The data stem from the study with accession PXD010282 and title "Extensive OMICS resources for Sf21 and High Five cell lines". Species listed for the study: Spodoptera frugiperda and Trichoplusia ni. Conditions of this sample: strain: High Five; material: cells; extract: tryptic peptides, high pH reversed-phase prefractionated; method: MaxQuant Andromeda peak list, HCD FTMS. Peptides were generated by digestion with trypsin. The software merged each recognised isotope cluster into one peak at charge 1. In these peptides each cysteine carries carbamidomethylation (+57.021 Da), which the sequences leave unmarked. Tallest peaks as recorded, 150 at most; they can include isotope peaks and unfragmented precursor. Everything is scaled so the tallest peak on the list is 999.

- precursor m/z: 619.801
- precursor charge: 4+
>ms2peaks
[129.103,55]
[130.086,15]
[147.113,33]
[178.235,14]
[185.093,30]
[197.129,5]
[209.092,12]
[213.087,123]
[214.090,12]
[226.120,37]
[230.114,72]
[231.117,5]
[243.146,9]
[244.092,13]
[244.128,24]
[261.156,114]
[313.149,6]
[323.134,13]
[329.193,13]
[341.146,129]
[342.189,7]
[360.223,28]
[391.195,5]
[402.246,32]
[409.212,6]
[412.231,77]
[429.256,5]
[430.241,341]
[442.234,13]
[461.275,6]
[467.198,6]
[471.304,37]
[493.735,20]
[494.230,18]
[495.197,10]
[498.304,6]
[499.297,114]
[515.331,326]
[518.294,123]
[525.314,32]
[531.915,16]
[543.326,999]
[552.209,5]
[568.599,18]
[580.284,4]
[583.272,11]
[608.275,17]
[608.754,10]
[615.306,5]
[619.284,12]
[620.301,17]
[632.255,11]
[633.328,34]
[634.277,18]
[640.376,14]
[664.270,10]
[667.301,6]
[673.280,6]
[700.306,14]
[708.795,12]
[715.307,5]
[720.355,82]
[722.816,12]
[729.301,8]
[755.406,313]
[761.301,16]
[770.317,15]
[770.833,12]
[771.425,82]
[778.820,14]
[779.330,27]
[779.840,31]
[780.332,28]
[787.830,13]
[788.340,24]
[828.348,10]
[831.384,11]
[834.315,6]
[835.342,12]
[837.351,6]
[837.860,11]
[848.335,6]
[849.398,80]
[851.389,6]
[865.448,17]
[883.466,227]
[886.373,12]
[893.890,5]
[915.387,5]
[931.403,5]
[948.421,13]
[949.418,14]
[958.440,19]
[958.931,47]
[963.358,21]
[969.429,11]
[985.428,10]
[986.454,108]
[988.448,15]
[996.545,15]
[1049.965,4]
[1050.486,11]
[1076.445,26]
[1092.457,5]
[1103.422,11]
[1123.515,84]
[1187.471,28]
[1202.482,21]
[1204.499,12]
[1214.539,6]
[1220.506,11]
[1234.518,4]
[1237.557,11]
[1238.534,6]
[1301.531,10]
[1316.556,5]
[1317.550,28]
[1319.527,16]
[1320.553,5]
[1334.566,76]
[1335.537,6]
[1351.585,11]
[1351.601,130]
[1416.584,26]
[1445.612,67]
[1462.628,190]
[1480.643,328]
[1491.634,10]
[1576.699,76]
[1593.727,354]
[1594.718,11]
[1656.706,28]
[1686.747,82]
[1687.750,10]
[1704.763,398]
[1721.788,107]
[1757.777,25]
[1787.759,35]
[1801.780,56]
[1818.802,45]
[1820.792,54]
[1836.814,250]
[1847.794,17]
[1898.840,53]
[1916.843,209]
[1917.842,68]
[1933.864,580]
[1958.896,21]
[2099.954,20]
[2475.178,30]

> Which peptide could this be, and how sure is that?
RATTLPDQLENNHHESN[Deamidated]GTVNK (confidence 99%)

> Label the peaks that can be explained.
543.326 is b5, 1933.864 is y17, 1704.763 is y15-NH3, 1593.727 is y14, 430.241 is b4, 1480.643 is y13, 515.331 is a5, 755.406 is b7, 1836.814 is y16, 883.466 is b8, 1916.843 is y17-NH3, 1462.628 is y13-H2O, 1351.601 is y12, 341.146 is internal PDQ, 518.294 is y5, 213.087 is internal PD, 261.156 is y2, 986.454 is y9, 1721.788 is y15, 1123.515 is y10, 720.355 is y7, 849.398 is y8, 412.231 is b4-H2O, 1576.699 is y14-NH3, 1334.566 is y12-NH3, 1917.842 is y17-NH3+i, 129.103 is y1-H2O, 958.931 is y17-NH3²⁺, 1818.802 is y16-H2O, 147.113 is y1, 402.246 is a4, 525.314 is b5-H2O, 185.093 is internal PD-CO, 360.223 is y3, 244.128 is y2-NH3, 1958.896 is b17, 2099.954 is b19-NH3, 493.735 is y9²⁺, 958.440 is y17-H2O²⁺, 865.448 is b8-H2O, 531.915 is y14³⁺, 996.545 is b9, 130.086 is y1-NH3, 640.376 is b6, 442.234 is b8²⁺, 244.092 is internal DQ, 329.193 is b3, 214.090 is internal PD+i, 1237.557 is y11, 969.429 is y9-NH3, 1594.718 is y14+i, 831.384 is y8-H2O, 583.272 is internal PDQLE, 495.197 is internal ENNH, 243.146 is y2-H2O, 667.301 is y12-H2O²⁺, 461.275 is y4

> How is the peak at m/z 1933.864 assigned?
m/z 1933.864, ion y17, the last 17 residues (PDQLENNHHESNGTVNK), charge 1+.

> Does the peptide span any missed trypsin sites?
The chain stayed uncut after R1, which makes 1.

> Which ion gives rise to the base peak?
The peak at m/z 543.326 is b5: the first 5 residues (RATTL), charge 1+.

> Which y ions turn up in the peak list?
y1, y2, y3, y4, y5, y7, y8, y9, y10, y11, y12, y13, y14, y15, y16 and y17.